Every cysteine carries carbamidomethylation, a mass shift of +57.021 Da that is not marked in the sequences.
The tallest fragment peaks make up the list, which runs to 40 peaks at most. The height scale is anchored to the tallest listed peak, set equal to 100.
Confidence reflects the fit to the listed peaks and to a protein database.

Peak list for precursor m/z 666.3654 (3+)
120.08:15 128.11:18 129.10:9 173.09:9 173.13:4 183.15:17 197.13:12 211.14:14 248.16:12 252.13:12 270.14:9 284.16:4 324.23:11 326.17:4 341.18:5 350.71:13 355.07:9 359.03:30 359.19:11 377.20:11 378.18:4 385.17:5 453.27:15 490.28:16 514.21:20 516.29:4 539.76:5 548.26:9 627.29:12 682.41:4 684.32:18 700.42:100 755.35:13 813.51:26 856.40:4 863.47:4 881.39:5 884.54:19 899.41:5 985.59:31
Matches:
- [+42.0106]-LNDELGAGSLTALPIIETK (highly likely, 90%)
Formula: C88H149N21O31 | Monoisotopic mass: 1996.0728 Da | Share of listed intensity explained: 79% | Bond coverage: 14 of 18 | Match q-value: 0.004 | Source protein: ATP synthase subunit alpha (atpA, B9L7Y5) | Residues: 301-319 | Neutral mass: 1996.074 Da | Order taken from the database: L1-N2, G8-S9, P14-I15, T18-K19
Peak annotations:
700.42 y6+
985.59 y9+
813.51 y7+
514.21 b4+
884.54 y8+
128.11 a1+
684.32 b6+
183.15 int(LP-CO)
490.28 y4+
453.27 int(PIIE)
211.14 int(LP)
755.35 b7+
350.71 y6++
252.13 b2-H2O+
627.29 b5+
248.16 y2+
324.23 int(LPI)
377.20 y3+
359.19 y3-H2O+
270.14 b2+
129.10 y1-H2O+
173.09 int(TA)
899.41 b9+
881.39 b9-H2O+
385.17 b3+
682.41 y6-H2O+

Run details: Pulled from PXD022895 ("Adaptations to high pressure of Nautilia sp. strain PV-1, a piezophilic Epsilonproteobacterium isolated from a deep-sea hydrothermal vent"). The biological source of the sample is Nautilia sp. PV-1. Sample conditions: strain: PV-1; material: cells; genome: NZ_CP026530. Peptides were produced with trypsin as the protease. These spectra were measured on Q Exactive HF.